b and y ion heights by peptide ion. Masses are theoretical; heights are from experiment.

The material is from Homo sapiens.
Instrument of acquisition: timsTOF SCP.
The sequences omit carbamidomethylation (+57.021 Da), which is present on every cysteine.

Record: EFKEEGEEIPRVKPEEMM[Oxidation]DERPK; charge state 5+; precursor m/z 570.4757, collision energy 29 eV
265.158 83 y4 2+
396.189 100 y6 2+
461.710 66 y7 2+
639.279 85 y10 2+
644.336 29 y5
720.320 44 b6
849.362 70 b7
978.405 52 b8

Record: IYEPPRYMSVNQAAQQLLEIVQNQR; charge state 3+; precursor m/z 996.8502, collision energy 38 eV
277.155 71 b2
303.178 61 y2
406.197 29 b3
417.220 44 y3
545.279 100 y4
644.347 64 y5
720.402 85 y12 2+
755.920 55 y13 2+
757.432 56 y6
775.377 51 b13 2+
874.925 56 b15 2+
886.474 66 y7
938.954 82 b16 2+
995.496 66 b17 2+
999.558 36 y8
1052.038 31 b18 2+
1112.642 6 y9
1116.560 46 b19 2+
1117.073 61 y19 2+
1222.636 60 b21 2+
1292.177 46 y22 2+

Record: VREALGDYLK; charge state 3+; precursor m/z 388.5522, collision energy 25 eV
260.197 23 y2
371.198 9 b7 2+
385.219 6 b3
452.730 6 b8 2+
456.257 11 b4
569.341 3 b5
626.362 8 b6
741.389 100 b7
904.452 3 b8

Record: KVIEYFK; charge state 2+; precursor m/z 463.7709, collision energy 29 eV
228.171 26 b2
294.181 66 y2
341.255 36 b3
457.245 47 y3
470.297 36 b4
586.287 26 y4
633.361 25 b5
699.371 100 y5
780.429 16 b6
798.440 82 y6

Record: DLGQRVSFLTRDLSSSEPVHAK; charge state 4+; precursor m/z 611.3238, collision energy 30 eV
276.169 37 y5 2+
355.209 51 y3
414.198 29 b4
454.277 8 y4
508.780 45 b9 2+
551.330 100 y5
570.299 37 b5
637.354 27 b11 2+
694.868 44 b12 2+
713.868 30 y13 2+
751.410 18 b13 2+
756.400 16 b7
767.405 29 y7
770.410 43 y14 2+
838.442 67 b15 2+
843.944 30 y15 2+
854.437 8 y8
881.958 65 b16 2+
941.469 19 y9
946.479 27 b17 2+
1273.701 17 b11

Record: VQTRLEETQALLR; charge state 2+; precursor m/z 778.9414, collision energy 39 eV
228.134 100 b2
288.203 80 y2
472.324 65 y4
600.383 7 y5
701.430 56 y6
830.473 67 y7
959.516 56 y8
1072.600 41 y9

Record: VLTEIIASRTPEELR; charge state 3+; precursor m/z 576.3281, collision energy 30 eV
288.203 21 y2
314.207 6 b3
417.246 11 y3
443.250 10 b4
450.749 10 y7 2+
494.265 13 y8 2+
529.783 20 y9 2+
546.288 11 y4
556.334 12 b5
586.325 70 y10 2+
642.867 33 y11 2+
643.341 12 y5
707.388 31 y12 2+
744.389 8 y6
757.912 100 y13 2+
814.454 16 y14 2+

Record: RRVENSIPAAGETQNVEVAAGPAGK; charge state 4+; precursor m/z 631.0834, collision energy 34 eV
371.701 28 b6 2+
372.224 18 y4
400.219 25 y9 2+
428.243 43 b7 2+
429.246 23 y5
476.770 38 b8 2+
500.283 33 y6
506.775 32 y11 2+
512.288 25 b9 2+
541.320 15 b4
547.807 37 b10 2+
571.320 100 y7
576.318 36 b11 2+
640.839 33 b12 2+
670.388 27 y8
691.363 62 b13 2+
755.392 55 b14 2+
799.431 10 y9
812.414 28 b15 2+
855.480 16 b7
861.948 19 b16 2+
890.465 2 y19 2+
898.499 21 y10
926.469 11 b17 2+
1012.542 22 y11
1075.551 21 b21 2+
1241.648 12 y13

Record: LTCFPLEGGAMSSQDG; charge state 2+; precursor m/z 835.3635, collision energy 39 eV
619.291 100 b5
732.375 78 b6
809.309 78 y9
861.417 76 b7
938.352 55 y10
1051.436 35 y11

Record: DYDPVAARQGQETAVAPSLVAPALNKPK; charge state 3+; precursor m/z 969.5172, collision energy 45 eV
394.124 35 b3
419.761 50 y8 2+
525.837 47 y10 2+
569.353 37 y11 2+
590.246 17 b5
599.388 27 y5
617.880 100 y12 2+
653.398 49 y13 2+
661.283 29 b6
665.805 27 b12 2+
670.425 34 y6
716.329 41 b13 2+
732.320 42 b7
751.847 49 b14 2+
767.477 66 y7
801.381 54 b15 2+
836.900 50 b16 2+
838.515 35 y8
937.583 20 y9
1137.699 22 y11
1234.752 29 y12
1332.193 4 b26 2+

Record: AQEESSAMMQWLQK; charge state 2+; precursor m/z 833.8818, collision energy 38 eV
275.171 99 y2
329.146 60 b3
388.255 100 y3
458.188 62 b4
545.220 55 b5
574.335 53 y4
702.393 67 y5
703.289 66 b7
833.434 65 y6
964.474 67 y7
965.370 76 b9
1035.511 70 y8
1209.575 25 y10
1338.618 12 y11
1467.661 75 y12

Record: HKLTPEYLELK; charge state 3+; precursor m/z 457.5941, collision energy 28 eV
260.197 61 y2
266.161 67 b2
379.245 49 b3
389.239 59 y3
435.229 44 b7 2+
446.245 100 y7 2+
480.293 50 b4
502.324 54 y4
617.358 86 y10 2+
665.387 57 y5
794.429 33 y6
891.482 54 y7
1111.578 25 b9